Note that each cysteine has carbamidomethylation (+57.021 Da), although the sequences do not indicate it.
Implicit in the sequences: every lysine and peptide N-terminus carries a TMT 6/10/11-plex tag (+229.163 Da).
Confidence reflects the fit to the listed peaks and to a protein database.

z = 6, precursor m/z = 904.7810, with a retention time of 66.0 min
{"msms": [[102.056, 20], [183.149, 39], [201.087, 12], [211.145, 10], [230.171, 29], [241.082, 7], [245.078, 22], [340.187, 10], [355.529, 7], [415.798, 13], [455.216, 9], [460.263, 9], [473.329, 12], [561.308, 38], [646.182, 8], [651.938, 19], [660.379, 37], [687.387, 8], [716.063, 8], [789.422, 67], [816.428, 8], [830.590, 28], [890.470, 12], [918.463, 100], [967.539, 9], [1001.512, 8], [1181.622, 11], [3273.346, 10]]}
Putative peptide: TETVEEPIEDEAEAEKEEATEDEAEVEEEEEDKDKPK
Reliability: highly likely
Other candidates: n/a
Modified residues: only the fixed ones | Error: -2.3 ppm | Matched intensity: 90% | Backbone bonds with an ion: 10 of 36 | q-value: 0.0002 | Neutral mass: 5422.642 Da
Peak identities: 918.463 b6, 789.422 b5, 183.149 internal-PI-CO, 561.308 b3, 660.379 b4, 230.171 tag ion, 830.590 y3, 245.078 internal-ED, 102.056 E immonium, 651.938 y5++, 415.798 y3++, 473.329 y2, 201.087 internal-EA, 890.470 a6, 1181.622 y14++, 211.145 internal-PI, 340.187 internal-EPI, 967.539 y10++, 460.263 b2, 455.216 internal-VEEP, 687.387 internal-EAEK

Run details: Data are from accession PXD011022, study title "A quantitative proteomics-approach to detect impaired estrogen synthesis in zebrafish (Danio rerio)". Material from Danio rerio was analysed. Sample conditions: material: liver; time: 21 days exposure. The digesting enzyme was trypsin. Acquisition instrument: Q Exactive.